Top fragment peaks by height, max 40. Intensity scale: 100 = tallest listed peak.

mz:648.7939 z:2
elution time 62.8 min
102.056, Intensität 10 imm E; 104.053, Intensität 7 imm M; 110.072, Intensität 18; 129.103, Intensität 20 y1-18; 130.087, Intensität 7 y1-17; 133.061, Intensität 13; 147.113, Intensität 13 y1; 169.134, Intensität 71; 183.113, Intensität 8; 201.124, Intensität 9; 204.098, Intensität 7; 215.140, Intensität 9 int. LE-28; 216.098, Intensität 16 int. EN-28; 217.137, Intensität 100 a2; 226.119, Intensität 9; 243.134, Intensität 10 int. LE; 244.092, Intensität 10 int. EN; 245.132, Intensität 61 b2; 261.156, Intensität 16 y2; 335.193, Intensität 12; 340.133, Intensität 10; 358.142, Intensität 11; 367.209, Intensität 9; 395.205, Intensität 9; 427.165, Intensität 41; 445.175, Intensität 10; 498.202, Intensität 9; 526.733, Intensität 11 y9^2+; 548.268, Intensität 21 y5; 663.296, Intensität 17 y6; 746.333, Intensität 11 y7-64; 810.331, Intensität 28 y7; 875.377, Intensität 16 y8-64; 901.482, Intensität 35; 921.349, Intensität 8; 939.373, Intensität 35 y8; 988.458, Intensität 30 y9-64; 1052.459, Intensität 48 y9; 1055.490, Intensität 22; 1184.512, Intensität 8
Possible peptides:
* LMLEM[Oxidation]DGTENK (uncertain)
* LMIEM[Oxidation]DGTENK (uncertain)
The sequence fits with Ile and with Leu.

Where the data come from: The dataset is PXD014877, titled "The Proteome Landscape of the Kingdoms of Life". Sample conditions: organism: Gallus gallus; fraction: high-pH fraction 7. Digestion protease: trypsin. Recorded with HCD fragmentation (instrument: Q Exactive).